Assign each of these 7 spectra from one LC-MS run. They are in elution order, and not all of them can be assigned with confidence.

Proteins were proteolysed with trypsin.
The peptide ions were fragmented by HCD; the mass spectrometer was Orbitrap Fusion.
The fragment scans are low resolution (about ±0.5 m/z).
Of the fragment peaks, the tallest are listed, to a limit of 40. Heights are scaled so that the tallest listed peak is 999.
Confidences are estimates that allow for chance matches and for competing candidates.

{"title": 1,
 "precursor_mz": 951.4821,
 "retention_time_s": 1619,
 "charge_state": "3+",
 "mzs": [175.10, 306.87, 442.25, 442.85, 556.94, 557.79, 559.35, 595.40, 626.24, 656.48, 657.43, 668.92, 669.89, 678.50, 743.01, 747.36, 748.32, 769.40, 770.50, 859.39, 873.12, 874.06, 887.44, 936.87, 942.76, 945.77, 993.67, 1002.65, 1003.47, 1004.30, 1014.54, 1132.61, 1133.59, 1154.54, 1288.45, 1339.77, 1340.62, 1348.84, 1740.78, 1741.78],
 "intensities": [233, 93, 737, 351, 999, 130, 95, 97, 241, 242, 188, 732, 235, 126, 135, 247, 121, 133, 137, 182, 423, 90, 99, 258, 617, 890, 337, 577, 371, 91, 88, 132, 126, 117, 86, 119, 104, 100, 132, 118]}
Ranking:
1) ASTPAQRQQASLEEQN[Deamidated]NDALSPAIRR | likely, 80%
2) anything else | long shot, 20%
Peak labels:
mz,ion
175.10,y(1)
306.87,y(5)(2+)
442.25,y(8)(2+)
556.94,y(10)(2+)
595.40,y(5)-NH3
678.50,y(12)(2+)
743.01,y(13)(2+)
942.76,y(17)(2+)
945.77,precursor-H2O(3+)
1339.77,b(25)(2+)
1740.78,b(16)
1741.78,b(16) M+1

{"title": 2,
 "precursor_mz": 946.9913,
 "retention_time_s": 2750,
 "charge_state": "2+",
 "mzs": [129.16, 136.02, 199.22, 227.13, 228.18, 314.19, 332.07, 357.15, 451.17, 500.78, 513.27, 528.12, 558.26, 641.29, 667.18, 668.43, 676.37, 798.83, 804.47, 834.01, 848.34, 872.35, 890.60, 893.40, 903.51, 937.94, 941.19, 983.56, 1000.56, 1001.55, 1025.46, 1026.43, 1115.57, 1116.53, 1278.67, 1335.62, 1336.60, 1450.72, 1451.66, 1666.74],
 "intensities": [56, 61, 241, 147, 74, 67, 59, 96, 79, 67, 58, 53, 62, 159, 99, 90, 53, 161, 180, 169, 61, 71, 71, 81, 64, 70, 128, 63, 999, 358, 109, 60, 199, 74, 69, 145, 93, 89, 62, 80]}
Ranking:
1) LLSEN[Deamidated]GYDPVYGARPLK | near certain, 99%
Peak labels:
mz,ion
129.16,y(1)-H2O
136.02,imm(Y)
199.22,a(2)
227.13,b(2)
314.19,b(3)
357.15,y(3)
500.78,y(9)(2+)
513.27,y(4)
558.26,b(5)
641.29,y(6)
804.47,y(7)
834.01,y(15)(2+)
890.60,y(16)(2+)
893.40,b(8)
903.51,y(8)
937.94,precursor-H2O(2+)
983.56,y(9)-NH3
1000.56,y(9)
1001.55,y(9) M+1
1115.57,y(10)
1116.53,y(10) M+1
1278.67,y(11)
1335.62,y(12)
1336.60,y(12) M+1
1450.72,y(13)
1451.66,y(13) M+1
1666.74,y(15)

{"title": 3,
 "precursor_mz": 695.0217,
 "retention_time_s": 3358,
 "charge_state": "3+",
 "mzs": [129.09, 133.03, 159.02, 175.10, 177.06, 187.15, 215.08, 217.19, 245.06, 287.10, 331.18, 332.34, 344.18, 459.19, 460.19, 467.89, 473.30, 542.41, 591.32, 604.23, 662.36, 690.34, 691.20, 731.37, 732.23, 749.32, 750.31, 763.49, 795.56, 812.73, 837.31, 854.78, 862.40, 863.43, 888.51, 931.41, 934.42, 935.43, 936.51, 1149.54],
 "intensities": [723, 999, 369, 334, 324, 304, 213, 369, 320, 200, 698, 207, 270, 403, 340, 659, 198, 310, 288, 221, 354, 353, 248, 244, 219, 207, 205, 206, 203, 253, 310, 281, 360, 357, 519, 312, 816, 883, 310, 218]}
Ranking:
1) KFTGEVSLTGQ[Deamidated]PFVMEPSK | likely, 65%
2) KFTGEVSLTGQPFVMEPSK isolated at M+1 | long shot, 30%
Peak labels under the best match:
mz,ion
129.09,y(1)-H2O
331.18,y(3)
460.19,y(4)
467.89,y(8)(2+)
473.30,b(9)-H2O(2+)
591.32,y(5)
662.36,b(6)
690.34,y(6)
731.37,b(7)-H2O
749.32,b(7)
812.73,b(15)(2+)
837.31,y(7)
862.40,b(8)
934.42,y(8)
1149.54,b(11)

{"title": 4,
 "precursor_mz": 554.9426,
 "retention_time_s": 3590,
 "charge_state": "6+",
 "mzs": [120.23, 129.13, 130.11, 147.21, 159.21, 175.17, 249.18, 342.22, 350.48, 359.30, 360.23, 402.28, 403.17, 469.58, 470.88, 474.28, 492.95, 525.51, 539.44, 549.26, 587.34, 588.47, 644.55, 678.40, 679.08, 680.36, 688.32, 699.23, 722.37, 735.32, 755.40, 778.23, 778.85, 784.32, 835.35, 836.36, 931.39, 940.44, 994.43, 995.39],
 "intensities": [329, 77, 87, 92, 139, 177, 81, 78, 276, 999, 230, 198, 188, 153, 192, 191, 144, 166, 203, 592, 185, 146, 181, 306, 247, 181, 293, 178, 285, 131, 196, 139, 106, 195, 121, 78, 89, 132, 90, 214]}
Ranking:
1) RFEEHLQHEAEERLQTMVSHFTIDPSR isolated at M+2 | near certain, 98%
Peak labels:
mz,ion
120.23,imm(F)
129.13,a(1)
175.17,y(1)
342.22,y(3)-NH3
350.48,b(5)(2+)
359.30,y(3)
360.23,y(3) M+1
470.88,b(7)(2+)
474.28,y(4)
539.44,b(8)(2+)
587.34,y(5)
678.40,b(16)(3+)
688.32,y(6)
699.23,b(5)
835.35,y(7)
836.36,y(7) M+1
940.44,b(7)

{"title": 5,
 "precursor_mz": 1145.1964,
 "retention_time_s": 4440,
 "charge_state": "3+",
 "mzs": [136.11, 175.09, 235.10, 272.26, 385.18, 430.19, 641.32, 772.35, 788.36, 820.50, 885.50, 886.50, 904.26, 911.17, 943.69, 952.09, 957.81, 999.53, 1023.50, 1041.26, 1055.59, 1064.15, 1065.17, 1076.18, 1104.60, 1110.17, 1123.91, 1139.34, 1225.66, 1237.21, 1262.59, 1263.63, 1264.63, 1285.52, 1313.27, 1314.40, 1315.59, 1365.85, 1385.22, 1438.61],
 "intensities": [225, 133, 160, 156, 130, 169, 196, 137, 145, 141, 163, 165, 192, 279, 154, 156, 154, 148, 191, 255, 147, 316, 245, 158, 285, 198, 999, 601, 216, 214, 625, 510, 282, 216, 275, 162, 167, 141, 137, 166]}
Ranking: unassigned

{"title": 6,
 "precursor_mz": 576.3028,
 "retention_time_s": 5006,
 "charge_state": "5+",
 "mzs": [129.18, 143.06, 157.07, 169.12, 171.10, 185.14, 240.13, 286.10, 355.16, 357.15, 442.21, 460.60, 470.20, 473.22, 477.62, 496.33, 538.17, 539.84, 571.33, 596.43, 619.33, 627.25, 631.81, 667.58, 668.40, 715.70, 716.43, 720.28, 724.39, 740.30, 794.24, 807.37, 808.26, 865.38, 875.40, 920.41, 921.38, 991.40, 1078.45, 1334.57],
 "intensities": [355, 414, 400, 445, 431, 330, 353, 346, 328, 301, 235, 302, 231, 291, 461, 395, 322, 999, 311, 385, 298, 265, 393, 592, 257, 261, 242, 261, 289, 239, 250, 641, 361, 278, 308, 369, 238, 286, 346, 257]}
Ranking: no reliable match

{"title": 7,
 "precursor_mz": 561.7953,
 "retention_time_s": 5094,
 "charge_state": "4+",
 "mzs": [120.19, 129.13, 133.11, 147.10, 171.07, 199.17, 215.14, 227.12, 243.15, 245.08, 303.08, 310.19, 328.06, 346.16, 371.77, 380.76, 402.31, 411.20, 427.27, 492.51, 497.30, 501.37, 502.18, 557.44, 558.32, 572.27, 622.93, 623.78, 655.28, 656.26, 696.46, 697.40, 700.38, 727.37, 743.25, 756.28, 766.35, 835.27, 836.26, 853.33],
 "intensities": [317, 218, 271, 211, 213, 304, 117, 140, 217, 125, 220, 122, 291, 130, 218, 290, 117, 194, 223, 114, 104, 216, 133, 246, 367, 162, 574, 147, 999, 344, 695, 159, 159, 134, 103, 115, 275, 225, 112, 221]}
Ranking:
1) [Formyl]-M[Oxidation]KTKLNELLEFPTPFTYK | likely, 75%
2) M[Oxidation]KT[Formyl]KLNELLEFPTPFTYK | long shot, 10%
3) anything else | long shot, 15%
Peak labels under the best match:
mz,ion
120.19,imm(F)
129.13,y(1)-H2O
147.10,y(1)
310.19,y(2)
380.76,b(6)(2+)
411.20,y(3)
427.27,y(7)(2+)
558.32,y(4)
622.93,b(10)(2+)
655.28,y(5)
656.26,y(5) M+1
696.46,b(11)(2+)
756.28,y(6)
853.33,y(7)